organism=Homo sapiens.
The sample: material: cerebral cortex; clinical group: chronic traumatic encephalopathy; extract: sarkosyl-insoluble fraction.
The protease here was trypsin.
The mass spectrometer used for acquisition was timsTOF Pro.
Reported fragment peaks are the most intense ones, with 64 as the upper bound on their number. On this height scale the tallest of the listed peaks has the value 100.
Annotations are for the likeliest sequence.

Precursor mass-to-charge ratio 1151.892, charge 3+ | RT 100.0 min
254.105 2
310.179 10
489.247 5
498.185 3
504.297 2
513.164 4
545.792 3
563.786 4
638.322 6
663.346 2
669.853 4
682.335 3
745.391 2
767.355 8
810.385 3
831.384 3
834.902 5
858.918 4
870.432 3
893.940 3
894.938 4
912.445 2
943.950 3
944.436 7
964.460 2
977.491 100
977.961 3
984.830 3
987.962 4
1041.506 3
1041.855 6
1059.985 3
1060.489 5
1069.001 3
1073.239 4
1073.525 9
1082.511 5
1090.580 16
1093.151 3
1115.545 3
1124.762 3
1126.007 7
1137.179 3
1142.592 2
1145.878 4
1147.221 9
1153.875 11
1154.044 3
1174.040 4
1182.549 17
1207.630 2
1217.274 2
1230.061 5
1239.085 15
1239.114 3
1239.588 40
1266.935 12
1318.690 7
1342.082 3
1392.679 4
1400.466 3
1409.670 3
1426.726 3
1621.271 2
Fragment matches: nothing assigned
Candidates, best first: unassigned
Precursor neutral mass: 3452.654 Da